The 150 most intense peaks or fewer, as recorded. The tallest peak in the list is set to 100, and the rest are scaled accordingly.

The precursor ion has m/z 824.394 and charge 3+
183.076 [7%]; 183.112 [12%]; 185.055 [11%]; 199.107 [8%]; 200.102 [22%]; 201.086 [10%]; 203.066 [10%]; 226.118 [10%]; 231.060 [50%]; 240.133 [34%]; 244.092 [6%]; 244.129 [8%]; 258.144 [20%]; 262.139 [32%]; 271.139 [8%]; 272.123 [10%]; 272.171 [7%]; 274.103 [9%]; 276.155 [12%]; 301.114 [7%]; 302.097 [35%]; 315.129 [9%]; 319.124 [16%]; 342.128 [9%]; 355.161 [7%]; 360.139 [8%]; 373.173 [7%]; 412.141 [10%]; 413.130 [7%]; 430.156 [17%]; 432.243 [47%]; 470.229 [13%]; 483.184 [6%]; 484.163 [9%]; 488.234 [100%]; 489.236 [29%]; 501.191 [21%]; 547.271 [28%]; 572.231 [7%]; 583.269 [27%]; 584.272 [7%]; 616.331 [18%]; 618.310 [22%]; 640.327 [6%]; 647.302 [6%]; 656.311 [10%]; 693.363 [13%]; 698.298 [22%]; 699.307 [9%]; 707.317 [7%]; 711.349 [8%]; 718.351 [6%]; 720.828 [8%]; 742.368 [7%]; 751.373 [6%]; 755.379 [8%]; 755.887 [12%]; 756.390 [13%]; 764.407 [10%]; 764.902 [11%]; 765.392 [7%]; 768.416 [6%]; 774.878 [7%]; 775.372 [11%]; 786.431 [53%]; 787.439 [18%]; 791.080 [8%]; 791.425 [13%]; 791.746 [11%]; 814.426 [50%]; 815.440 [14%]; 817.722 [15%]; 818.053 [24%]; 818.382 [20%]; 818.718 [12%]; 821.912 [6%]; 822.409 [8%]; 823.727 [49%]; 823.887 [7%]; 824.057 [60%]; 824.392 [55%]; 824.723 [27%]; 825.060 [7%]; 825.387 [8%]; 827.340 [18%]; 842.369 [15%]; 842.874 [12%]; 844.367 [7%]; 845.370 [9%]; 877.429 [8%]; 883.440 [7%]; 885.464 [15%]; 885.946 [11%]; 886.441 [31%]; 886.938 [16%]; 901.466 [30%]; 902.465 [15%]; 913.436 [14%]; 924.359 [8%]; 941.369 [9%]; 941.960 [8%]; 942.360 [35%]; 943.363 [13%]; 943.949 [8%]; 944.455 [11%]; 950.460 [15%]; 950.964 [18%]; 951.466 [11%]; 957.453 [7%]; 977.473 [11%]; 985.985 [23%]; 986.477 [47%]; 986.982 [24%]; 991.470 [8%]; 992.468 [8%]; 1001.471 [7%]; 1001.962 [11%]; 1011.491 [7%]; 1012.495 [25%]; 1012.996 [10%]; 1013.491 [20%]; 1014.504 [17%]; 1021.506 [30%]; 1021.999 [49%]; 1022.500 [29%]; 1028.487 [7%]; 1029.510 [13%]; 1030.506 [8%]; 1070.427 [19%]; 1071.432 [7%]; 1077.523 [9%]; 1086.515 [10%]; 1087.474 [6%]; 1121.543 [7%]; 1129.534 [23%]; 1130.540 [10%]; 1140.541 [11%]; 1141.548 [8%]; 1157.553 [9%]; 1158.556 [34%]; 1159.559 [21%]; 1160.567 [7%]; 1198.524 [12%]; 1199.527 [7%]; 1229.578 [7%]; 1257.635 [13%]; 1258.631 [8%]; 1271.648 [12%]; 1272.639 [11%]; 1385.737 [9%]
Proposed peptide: DDAQAAEAEANKKDEAPVADGVEK [strong, 90%]
Calculated mass: 2470.1460 Da
Intensity explained: 36%
Precursor neutral mass: 2470.160 Da
Stretches of unproven order: A8-N11, D14-E15, P17-V18, G21-V22, E23-K24
Marked peaks: 824.392: precursor+++, 231.060: b2, 814.426: y8, 1021.999: y20++ 13C, 432.243: y4, 302.097: b3, 1021.506: y20++, 1022.500: y20++ 13C2, 547.271: y5, 824.723: precursor+++ 13C, 1012.495: y20-H2O++, 985.985: y19++, 1129.534: y11, 618.310: y6, 501.191: b5, 1013.491: y20-H2O++ 13C2, 258.144: y2-H2O, 950.964: y18++ 13C, 430.156: b4, 885.464: y9, 950.460: y18++, 1257.635: y12, 693.363: y13++, 276.155: y2, 951.466: y18++ 13C2, 885.946: y17++, 977.473: y19-NH3++, 203.066: a2, 412.141: b4-H2O, 1130.540: y11 13C, 272.123: internal AAE, 1012.996: y20-H2O++ 13C, 484.163: b5-NH3, 274.103: a3, 315.129: internal DAQ, 271.139: internal AQA, 1258.631: y12 13C, 825.387: precursor+++ 13C3, 877.429: y17-NH3++, 941.960: y18-NH3++, 825.060: precursor+++ 13C2, 572.231: b6, 355.161: internal KDE-H2O, 413.130: b4-NH3, 373.173: internal KDE, 483.184: b5-H2O, 244.092: internal ADG

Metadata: The study covers Macaca mulatta and Rattus norvegicus. Experimental condition: material: dorsolateral prefrontal cortex; time: 15.5 years of age; age group: young; extract: heat-stable fraction, TiO2 phosphopeptide enrichment. Digestion was done with trypsin. The instrument in this experiment was Q Exactive.